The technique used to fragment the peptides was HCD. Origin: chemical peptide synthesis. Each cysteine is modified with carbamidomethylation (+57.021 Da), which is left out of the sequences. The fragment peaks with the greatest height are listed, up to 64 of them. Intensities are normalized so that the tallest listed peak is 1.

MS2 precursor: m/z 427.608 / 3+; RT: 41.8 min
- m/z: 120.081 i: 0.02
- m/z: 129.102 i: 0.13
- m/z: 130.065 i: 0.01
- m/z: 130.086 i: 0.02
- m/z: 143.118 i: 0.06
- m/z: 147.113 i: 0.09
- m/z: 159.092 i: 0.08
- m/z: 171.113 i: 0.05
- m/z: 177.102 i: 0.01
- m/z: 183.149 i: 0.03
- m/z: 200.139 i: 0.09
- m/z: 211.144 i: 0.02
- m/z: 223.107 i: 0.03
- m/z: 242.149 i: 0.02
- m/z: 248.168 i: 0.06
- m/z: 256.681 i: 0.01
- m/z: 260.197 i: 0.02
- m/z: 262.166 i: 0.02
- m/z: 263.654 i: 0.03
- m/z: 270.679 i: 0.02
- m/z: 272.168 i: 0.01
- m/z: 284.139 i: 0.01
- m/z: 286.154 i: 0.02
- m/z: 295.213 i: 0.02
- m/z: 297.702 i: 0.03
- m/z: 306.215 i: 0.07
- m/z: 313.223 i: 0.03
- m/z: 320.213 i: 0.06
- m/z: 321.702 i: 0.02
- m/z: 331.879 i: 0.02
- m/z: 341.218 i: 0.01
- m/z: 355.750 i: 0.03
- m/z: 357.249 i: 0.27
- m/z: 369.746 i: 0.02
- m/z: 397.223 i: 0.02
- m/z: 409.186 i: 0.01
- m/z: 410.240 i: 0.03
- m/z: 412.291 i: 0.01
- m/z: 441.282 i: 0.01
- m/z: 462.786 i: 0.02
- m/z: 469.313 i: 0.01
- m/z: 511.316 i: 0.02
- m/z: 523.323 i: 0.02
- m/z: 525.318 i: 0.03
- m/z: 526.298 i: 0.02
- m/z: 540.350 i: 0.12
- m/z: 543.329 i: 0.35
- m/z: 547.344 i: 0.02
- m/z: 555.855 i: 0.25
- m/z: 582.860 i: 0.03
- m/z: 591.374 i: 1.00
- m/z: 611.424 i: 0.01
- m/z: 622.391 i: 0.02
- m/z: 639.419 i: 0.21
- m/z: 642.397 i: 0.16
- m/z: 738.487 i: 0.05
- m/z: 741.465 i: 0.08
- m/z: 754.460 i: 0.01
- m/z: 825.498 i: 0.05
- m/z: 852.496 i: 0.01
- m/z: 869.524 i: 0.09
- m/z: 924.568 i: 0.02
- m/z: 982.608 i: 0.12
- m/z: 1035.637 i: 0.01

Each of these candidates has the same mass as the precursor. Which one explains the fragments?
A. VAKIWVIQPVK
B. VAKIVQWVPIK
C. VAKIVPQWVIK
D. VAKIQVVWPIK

VAKIQVVWPIK, option D. Ion matches (b and y): 8 for A, 17 for B, 9 for C and 23 for D.

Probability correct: 99%
Explained peaks:
  147.11 y1
  260.20 y2
  357.25 y3
  543.33 y4
  272.17 y4(2+)
  642.40 y5
  321.70 y5(2+)
  741.47 y6
  869.52 y7
  982.61 y8
  555.86 y9(2+)
  591.37 y10(2+)
  171.11 b2
  412.29 b4
  540.35 b5
  270.68 b5(2+)
  639.42 b6
  320.21 b6(2+)
  738.49 b7
  369.75 b7(2+)
  924.57 b8
  462.79 b8(2+)
  511.32 b9(2+)
  129.10 y1-H2O
  130.09 y1-NH3
  525.32 y4-H2O
  526.30 y4-NH3
  263.65 y4-NH3(2+)
  852.50 y7-NH3
  547.34 y9-NH3(2+)
  582.86 y10-NH3(2+)
  523.32 b5-NH3
  262.17 b5-NH3(2+)
  622.39 b6-NH3
  143.12 a2
  611.42 a6
  183.15 PI-CO internal
  200.14 AK internal
  211.14 PI internal
  242.15 IQ internal
  284.14 WP internal
  286.15 VW internal
  313.22 AKI internal
  341.22 IQV internal
  397.22 WPI internal
  441.28 AKIQ internal
  469.31 KIQV internal
  159.09 Imm-W